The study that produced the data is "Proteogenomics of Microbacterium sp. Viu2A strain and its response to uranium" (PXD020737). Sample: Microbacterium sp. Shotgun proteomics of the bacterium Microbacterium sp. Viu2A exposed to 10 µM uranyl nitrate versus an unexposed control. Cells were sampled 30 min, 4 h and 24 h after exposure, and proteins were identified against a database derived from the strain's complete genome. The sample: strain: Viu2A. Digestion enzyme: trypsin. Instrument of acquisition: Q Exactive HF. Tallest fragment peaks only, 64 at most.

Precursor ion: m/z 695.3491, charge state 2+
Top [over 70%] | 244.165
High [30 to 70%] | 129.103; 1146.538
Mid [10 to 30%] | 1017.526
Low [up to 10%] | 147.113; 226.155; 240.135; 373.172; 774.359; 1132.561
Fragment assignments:
- 147.11: y1
- 244.17: y2
- 1017.53: y9
- 1132.56: y10
- 373.17: b3
- 1146.54: b10
- 129.10: y1-H2O
- 226.16: y2-H2O
- 240.14: b2-H2O
Candidates:
1. KEDPALETFDPK (0.90)
Mods: none
Neutral mass: 1388.684 Da
Residues whose order the peaks leave open: K1-E2, P4-D10